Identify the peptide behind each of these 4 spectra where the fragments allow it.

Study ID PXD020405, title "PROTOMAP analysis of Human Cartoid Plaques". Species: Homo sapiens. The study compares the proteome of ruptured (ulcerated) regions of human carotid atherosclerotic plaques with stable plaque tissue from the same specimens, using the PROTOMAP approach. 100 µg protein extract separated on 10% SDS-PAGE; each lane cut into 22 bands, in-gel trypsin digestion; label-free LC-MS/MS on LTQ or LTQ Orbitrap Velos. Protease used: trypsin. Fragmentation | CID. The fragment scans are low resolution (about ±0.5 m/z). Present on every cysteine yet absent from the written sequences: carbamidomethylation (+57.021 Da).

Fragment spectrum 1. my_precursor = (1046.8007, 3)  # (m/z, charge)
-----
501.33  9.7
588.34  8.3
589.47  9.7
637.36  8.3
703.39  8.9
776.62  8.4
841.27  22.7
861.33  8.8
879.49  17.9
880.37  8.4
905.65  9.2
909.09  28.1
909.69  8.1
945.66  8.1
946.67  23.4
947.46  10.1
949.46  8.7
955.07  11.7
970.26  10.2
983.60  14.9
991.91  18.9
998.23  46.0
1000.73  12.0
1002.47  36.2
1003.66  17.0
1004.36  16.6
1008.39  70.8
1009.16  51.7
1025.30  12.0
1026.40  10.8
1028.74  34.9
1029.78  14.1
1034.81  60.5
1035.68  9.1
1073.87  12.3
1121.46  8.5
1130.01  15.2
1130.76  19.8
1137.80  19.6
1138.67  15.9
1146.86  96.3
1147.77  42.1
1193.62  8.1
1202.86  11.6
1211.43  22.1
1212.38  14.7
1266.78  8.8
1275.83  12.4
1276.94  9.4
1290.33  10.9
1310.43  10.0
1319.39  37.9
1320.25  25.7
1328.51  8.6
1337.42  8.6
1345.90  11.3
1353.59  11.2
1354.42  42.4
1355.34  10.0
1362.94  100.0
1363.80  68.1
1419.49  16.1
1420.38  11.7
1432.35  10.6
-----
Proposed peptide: NGQISSEEPKQEEEREQ(+0.98)GSDEISHHEK as its M+1 isotope (speculative, 35%); or N(+0.98)GQISSEEPKQEEEREQGSDEISHHEK as its M+1 isotope (speculative, 30%); or NGQISSEEPKQ(+0.98)EEEREQGSDEISHHEK as its M+1 isotope (speculative, 25%)
Organism: Homo sapiens
Interpreted peaks, assuming the first:
-----
501.33  9.7 <?>
588.34  8.3 <?>
589.47  9.7 <?>
637.36  8.3 <y5>
703.39  8.9 <?>
776.62  8.4 <?>
841.27  22.7 <y14^2>
861.33  8.8 <y7-18>
879.49  17.9 <y7>
880.37  8.4 <y7 13C>
905.65  9.2 <?>
909.09  28.1 <?>
909.69  8.1 <?>
945.66  8.1 <?>
946.67  23.4 <?>
947.46  10.1 <?>
949.46  8.7 <?>
955.07  11.7 <?>
970.26  10.2 <?>
983.60  14.9 <?>
991.91  18.9 <?>
998.23  46.0 <b26^3>
1000.73  12.0 <b17^2>
1002.47  36.2 <?>
1003.66  17.0 <?>
1004.36  16.6 <?>
1008.39  70.8 <?>
1009.16  51.7 <?>
1025.30  12.0 <?>
1026.40  10.8 <?>
1028.74  34.9 <b18^2>
1029.78  14.1 <?>
1034.81  60.5 <y17^2>
1035.68  9.1 <?>
1073.87  12.3 <?>
1121.46  8.5 <?>
1130.01  15.2 <b20^2>
1130.76  19.8 <?>
1137.80  19.6 <?>
1138.67  15.9 <?>
1146.86  96.3 <y19^2>
1147.77  42.1 <?>
1193.62  8.1 <?>
1202.86  11.6 <?>
1211.43  22.1 <y20^2>
1212.38  14.7 <?>
1266.78  8.8 <?>
1275.83  12.4 <?>
1276.94  9.4 <?>
1290.33  10.9 <?>
1310.43  10.0 <?>
1319.39  37.9 <y22^2>
1320.25  25.7 <?>
1328.51  8.6 <?>
1337.42  8.6 <?>
1345.90  11.3 <?>
1353.59  11.2 <?>
1354.42  42.4 <?>
1355.34  10.0 <?>
1362.94  100.0 <y23^2 or b24^2>
1363.80  68.1 <?>
1419.49  16.1 <y24^2>
1420.38  11.7 <?>
1432.35  10.6 <?>
-----

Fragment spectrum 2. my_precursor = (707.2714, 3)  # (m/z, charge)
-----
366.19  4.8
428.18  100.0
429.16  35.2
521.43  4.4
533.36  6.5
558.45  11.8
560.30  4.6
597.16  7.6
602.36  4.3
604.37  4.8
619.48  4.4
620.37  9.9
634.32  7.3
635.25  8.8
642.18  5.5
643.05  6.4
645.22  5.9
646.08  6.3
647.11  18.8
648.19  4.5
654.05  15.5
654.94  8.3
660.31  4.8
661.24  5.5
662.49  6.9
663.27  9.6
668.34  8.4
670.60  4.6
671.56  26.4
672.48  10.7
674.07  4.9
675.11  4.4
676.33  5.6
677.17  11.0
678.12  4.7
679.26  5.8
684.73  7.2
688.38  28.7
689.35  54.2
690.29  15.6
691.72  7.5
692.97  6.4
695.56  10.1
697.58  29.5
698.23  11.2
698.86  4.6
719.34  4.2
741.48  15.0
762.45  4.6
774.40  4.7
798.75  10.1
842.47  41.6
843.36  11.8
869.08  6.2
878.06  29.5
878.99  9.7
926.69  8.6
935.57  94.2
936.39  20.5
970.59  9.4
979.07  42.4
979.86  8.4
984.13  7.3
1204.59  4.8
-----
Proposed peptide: YSDASDCHGEDSQAFCE(+14.02)K (fair, 70%); or YSDASDCHGE(+14.02)DSQAFCEK (speculative, 10%); or none of these (speculative, 20%)
Interpreted peaks, assuming the first:
-----
366.19  4.8 <b3>
428.18  100.0 <?>
429.16  35.2 <?>
521.43  4.4 <?>
533.36  6.5 <?>
558.45  11.8 <?>
560.30  4.6 <?>
597.16  7.6 <y4>
602.36  4.3 <?>
604.37  4.8 <?>
619.48  4.4 <b11^2>
620.37  9.9 <?>
634.32  7.3 <?>
635.25  8.8 <?>
642.18  5.5 <?>
643.05  6.4 <?>
645.22  5.9 <?>
646.08  6.3 <?>
647.11  18.8 <?>
648.19  4.5 <?>
654.05  15.5 <?>
654.94  8.3 <?>
660.31  4.8 <?>
661.24  5.5 <y11^2>
662.49  6.9 <?>
663.27  9.6 <?>
668.34  8.4 <y5>
670.60  4.6 <?>
671.56  26.4 <?>
672.48  10.7 <?>
674.07  4.9 <?>
675.11  4.4 <?>
676.33  5.6 <?>
677.17  11.0 <?>
678.12  4.7 <?>
679.26  5.8 <?>
684.73  7.2 <?>
688.38  28.7 <?>
689.35  54.2 <?>
690.29  15.6 <?>
691.72  7.5 <?>
692.97  6.4 <?>
695.56  10.1 <?>
697.58  29.5 <?>
698.23  11.2 <?>
698.86  4.6 <?>
719.34  4.2 <?>
741.48  15.0 <y12^2>
762.45  4.6 <b14^2>
774.40  4.7 <?>
798.75  10.1 <y13^2>
842.47  41.6 <y14^2>
843.36  11.8 <?>
869.08  6.2 <?>
878.06  29.5 <y15^2>
878.99  9.7 <?>
926.69  8.6 <?>
935.57  94.2 <y16^2>
936.39  20.5 <?>
970.59  9.4 <?>
979.07  42.4 <y17^2>
979.86  8.4 <?>
984.13  7.3 <?>
1204.59  4.8 <?>
-----

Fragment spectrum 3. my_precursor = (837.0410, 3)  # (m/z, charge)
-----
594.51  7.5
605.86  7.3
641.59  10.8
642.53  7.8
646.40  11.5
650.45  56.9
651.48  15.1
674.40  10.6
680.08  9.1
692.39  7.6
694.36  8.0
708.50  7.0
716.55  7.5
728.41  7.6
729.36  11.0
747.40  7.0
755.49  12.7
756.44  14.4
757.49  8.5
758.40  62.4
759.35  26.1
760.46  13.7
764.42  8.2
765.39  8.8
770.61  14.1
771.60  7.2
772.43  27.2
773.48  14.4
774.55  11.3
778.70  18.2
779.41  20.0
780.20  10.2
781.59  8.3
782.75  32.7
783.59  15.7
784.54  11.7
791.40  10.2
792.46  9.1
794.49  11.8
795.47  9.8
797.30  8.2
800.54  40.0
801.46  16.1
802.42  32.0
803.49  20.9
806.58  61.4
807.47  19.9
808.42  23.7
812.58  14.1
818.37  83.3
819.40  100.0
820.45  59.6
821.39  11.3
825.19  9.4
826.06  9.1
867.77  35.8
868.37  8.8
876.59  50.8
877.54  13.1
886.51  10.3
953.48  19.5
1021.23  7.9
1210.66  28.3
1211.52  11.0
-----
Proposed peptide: GDAGPAGP(+15.99)KGEP(+15.99)GSP(+15.99)GENGAP(+15.99)GQMGPR (speculative, 20%); or GDAGP(+15.99)AGPKGEP(+15.99)GSP(+15.99)GENGAP(+15.99)GQMGPR (speculative, 10%); or none of these (fair, 70%)
Interpreted peaks, assuming the first:
-----
594.51  7.5 <?>
605.86  7.3 <b14^2>
641.59  10.8 <?>
642.53  7.8 <?>
646.40  11.5 <?>
650.45  56.9 <y13^2>
651.48  15.1 <?>
674.40  10.6 <?>
680.08  9.1 <?>
692.39  7.6 <?>
694.36  8.0 <?>
708.50  7.0 <?>
716.55  7.5 <?>
728.41  7.6 <?>
729.36  11.0 <?>
747.40  7.0 <?>
755.49  12.7 <b17^2>
756.44  14.4 <?>
757.49  8.5 <?>
758.40  62.4 <y7>
759.35  26.1 <y7 13C>
760.46  13.7 <?>
764.42  8.2 <?>
765.39  8.8 <?>
770.61  14.1 <?>
771.60  7.2 <?>
772.43  27.2 <?>
773.48  14.4 <?>
774.55  11.3 <?>
778.70  18.2 <?>
779.41  20.0 <?>
780.20  10.2 <?>
781.59  8.3 <?>
782.75  32.7 <?>
783.59  15.7 <?>
784.54  11.7 <?>
791.40  10.2 <?>
792.46  9.1 <?>
794.49  11.8 <?>
795.47  9.8 <?>
797.30  8.2 <?>
800.54  40.0 <?>
801.46  16.1 <?>
802.42  32.0 <?>
803.49  20.9 <?>
806.58  61.4 <?>
807.47  19.9 <?>
808.42  23.7 <?>
812.58  14.1 <b18^2>
818.37  83.3 <y26^3>
819.40  100.0 <?>
820.45  59.6 <?>
821.39  11.3 <?>
825.19  9.4 <?>
826.06  9.1 <?>
867.77  35.8 <?>
868.37  8.8 <?>
876.59  50.8 <b20^2>
877.54  13.1 <?>
886.51  10.3 <y9>
953.48  19.5 <b11>
1021.23  7.9 <y21^2>
1210.66  28.3 <b14>
1211.52  11.0 <b14 13C>
-----

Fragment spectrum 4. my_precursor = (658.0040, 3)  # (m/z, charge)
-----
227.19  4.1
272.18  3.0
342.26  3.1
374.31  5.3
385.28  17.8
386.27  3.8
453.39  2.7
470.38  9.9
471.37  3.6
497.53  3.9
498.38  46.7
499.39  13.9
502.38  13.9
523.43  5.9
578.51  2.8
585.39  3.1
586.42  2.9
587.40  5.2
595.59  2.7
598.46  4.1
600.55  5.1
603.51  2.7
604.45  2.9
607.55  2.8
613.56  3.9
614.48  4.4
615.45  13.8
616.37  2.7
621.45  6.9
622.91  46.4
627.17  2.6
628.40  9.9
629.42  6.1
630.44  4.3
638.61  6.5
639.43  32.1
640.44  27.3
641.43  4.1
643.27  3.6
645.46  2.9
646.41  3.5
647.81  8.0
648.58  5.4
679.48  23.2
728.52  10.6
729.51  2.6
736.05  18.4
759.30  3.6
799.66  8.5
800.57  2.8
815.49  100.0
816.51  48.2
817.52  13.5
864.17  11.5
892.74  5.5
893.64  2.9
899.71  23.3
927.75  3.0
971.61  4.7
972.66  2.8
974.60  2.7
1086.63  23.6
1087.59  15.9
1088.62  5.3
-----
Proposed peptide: PM(+15.99)VSAQESQAQAILQQAR (fair, 65%); or P(+15.99)MVSAQESQAQAILQQAR (speculative, 25%)
Organism: Homo sapiens
Interpreted peaks, assuming the first:
-----
227.19  4.1 <b2-18>
272.18  3.0 <?>
342.26  3.1 <?>
374.31  5.3 <y3>
385.28  17.8 <?>
386.27  3.8 <?>
453.39  2.7 <?>
470.38  9.9 <?>
471.37  3.6 <?>
497.53  3.9 <?>
498.38  46.7 <?>
499.39  13.9 <?>
502.38  13.9 <y4>
523.43  5.9 <b10^2>
578.51  2.8 <?>
585.39  3.1 <?>
586.42  2.9 <?>
587.40  5.2 <b11^2>
595.59  2.7 <?>
598.46  4.1 <?>
600.55  5.1 <?>
603.51  2.7 <?>
604.45  2.9 <?>
607.55  2.8 <y11^2>
613.56  3.9 <?>
614.48  4.4 <?>
615.45  13.8 <y5>
616.37  2.7 <y5 13C>
621.45  6.9 <?>
622.91  46.4 <b12^2>
627.17  2.6 <?>
628.40  9.9 <?>
629.42  6.1 <?>
630.44  4.3 <?>
638.61  6.5 <?>
639.43  32.1 <?>
640.44  27.3 <?>
641.43  4.1 <?>
643.27  3.6 <?>
645.46  2.9 <?>
646.41  3.5 <?>
647.81  8.0 <?>
648.58  5.4 <?>
679.48  23.2 <b13^2>
728.52  10.6 <y6>
729.51  2.6 <y6 13C>
736.05  18.4 <y13^2 or b14^2>
759.30  3.6 <?>
799.66  8.5 <y7>
800.57  2.8 <y7 13C>
815.49  100.0 <?>
816.51  48.2 <?>
817.52  13.5 <?>
864.17  11.5 <b16^2>
892.74  5.5 <?>
893.64  2.9 <?>
899.71  23.3 <b17^2>
927.75  3.0 <y8>
971.61  4.7 <?>
972.66  2.8 <?>
974.60  2.7 <b9>
1086.63  23.6 <?>
1087.59  15.9 <?>
1088.62  5.3 <?>
-----